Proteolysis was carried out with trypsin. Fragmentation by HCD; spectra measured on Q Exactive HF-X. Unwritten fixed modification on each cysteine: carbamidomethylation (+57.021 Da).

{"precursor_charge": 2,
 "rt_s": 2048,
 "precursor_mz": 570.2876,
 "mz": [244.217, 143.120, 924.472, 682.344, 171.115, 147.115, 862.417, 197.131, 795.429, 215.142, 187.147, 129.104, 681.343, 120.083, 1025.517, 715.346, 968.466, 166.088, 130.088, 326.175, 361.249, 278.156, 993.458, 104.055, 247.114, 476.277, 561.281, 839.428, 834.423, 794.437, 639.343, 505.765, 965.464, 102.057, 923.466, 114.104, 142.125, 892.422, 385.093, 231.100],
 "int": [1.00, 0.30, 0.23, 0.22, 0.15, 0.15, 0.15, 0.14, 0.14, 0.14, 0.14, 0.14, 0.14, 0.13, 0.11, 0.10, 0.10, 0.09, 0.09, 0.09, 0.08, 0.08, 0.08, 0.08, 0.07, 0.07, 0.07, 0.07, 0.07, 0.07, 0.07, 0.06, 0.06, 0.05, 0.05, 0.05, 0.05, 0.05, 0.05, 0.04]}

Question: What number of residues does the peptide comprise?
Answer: It has 9 residues.

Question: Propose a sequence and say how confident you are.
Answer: ELRDSNFMK
Certainty: 99%

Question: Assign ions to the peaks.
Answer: 102.057 is a1 | 104.055 is imm M | 120.083 is imm F | 129.104 is y1-H2O | 130.088 is y1-NH3 | 147.115 is y1 | 215.142 is a2 | 278.156 is y2 | 505.765 is y8++ | 561.281 is parent-H2O++ | 715.346 is b6 | 834.423 is a7 | 862.417 is b7 | 965.464 is a8 | 993.458 is b8